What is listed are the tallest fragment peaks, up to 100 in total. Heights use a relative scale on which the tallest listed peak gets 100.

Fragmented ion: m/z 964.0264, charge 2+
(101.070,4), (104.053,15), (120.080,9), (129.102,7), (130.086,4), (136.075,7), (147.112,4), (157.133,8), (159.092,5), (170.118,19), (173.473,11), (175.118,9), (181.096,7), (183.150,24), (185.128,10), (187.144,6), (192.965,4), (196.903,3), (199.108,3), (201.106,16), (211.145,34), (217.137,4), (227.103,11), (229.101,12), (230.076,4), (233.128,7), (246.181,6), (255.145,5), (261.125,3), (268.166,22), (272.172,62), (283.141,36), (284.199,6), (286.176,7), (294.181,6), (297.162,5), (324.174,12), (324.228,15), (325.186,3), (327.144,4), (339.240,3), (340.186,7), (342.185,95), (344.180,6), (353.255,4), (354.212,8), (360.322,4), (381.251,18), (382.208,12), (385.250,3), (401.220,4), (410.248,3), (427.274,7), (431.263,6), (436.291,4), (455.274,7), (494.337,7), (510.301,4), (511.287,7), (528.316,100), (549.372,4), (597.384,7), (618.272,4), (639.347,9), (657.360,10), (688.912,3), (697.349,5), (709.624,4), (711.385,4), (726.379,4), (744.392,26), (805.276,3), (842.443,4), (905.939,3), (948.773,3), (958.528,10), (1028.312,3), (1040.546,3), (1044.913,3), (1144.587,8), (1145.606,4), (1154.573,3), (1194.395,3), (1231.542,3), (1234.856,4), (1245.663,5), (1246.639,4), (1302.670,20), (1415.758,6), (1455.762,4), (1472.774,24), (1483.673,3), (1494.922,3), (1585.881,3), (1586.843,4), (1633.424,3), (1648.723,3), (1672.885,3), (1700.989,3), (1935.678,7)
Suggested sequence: MPLIGLGTWK[hydroxyisobutyryl]SEPGQVK - probable
Modified residues: hydroxyisobutyrylation on K10
Elemental formula: C88H143N21O25S
Theoretical neutral mass: 1926.0285 Da
Mass error: +5.1 ppm
Intensity explained: 61%
Bonds covered: 14 of 16
Neutral mass: 1926.038 Da
Order taken from the database: M1-P2, G14-Q15
Peak annotations:
101.070 imm Q
104.053 imm M
129.102 y1-H2O
130.086 y1-NH3
147.112 y1
159.092 imm W
183.150 internal-PL-CO
199.108 internal-EP-CO
201.106 a2
211.145 internal-PL
227.103 internal-EP
229.101 b2
246.181 y2
283.141 internal-PGQ
284.199 internal-LIG
324.174 b3-H2O
324.228 internal-PLI
342.185 b3
381.251 internal-PLIG
382.208 internal-PGQV
401.220 internal-WK[hydroxyisobutyryl]
427.274 a4
431.263 y4
455.274 b4
494.337 internal-PLIGL
511.287 y5-NH3
528.316 y5
639.347 y6-H2O
657.360 y6
726.379 y7-H2O
744.392 y7
958.528 y8
1144.587 y9
1245.663 y10
1302.670 y11
1415.758 y12
1455.762 y13-NH3
1472.774 y13
1585.881 y14

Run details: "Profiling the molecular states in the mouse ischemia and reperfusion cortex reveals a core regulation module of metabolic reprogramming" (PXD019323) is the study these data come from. Species of origin: Mus musculus. The sample was digested using trypsin. Fragmentation by HCD; spectra measured on Q Exactive Plus.